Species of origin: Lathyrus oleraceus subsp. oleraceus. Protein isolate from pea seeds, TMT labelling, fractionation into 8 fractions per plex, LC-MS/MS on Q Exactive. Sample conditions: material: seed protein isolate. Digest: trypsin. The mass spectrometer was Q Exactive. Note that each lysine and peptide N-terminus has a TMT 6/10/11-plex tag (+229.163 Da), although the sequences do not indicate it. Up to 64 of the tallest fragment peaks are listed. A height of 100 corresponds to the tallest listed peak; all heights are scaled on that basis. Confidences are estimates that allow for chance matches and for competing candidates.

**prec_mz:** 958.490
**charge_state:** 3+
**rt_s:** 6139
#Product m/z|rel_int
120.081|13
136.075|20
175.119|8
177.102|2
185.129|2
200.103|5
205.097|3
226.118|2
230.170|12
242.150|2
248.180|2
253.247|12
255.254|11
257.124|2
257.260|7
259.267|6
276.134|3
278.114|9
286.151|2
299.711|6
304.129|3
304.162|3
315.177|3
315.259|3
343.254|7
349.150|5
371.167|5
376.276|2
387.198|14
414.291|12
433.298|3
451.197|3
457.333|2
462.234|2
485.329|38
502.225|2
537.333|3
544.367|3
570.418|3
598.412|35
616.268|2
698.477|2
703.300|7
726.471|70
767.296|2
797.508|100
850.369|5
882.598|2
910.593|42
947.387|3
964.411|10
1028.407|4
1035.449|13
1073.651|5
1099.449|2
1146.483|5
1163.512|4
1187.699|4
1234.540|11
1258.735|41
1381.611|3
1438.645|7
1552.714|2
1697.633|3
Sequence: LAAIQALYNALGFAQANFSNDM[Oxidation]ER
Chance of being right: 0.99
Elemental formula: C124[13C]4H198N33[15N]O39S
Monoisotopic mass: 2872.4381 Da
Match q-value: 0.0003
Protein: Importin subunit beta-1 (KIW84_070679, A0A9D4ZUS0)
Protein positions: 194-217
Organism: Pisum sativum
Precursor neutral mass: 2872.448 Da
Fragment assignments: y1 = 175.119, y2 = 304.162, y3 = 451.197, y6 = 767.296, y8 = 1028.407, y9 = 1099.449, b1 = 343.254, b2 = 414.291, b3 = 485.329, b4 = 598.412, b5 = 726.471, b6 = 797.508, b7 = 910.593, b8 = 1073.651, b9 = 1187.699, b10 = 1258.735, y2-H2O = 286.151, y3-CH4SO = 387.198, y4-CH4SO = 502.225, y5-CH4SO = 616.268, y6-CH4SO = 703.300, y7-CH4SO = 850.369, y8-CH4SO = 964.411, y9-CH4SO = 1035.449, y10-CH4SO = 1163.512, y11-CH4SO = 1234.540, y12-CH4SO = 1381.611, a1 = 315.259, a3 = 457.333, a4 = 570.418, a5 = 698.477, a7 = 882.598, internal-GF-CO = 177.102, internal-AI = 185.129, internal-QA = 200.103, internal-GF = 205.097, internal-IQ = 242.150, internal-GFA = 276.134, internal-YN = 278.114, internal-YNA = 349.150, internal-ALYN = 462.234, F immonium = 120.081, Y immonium = 136.075, cleaved tag = 230.170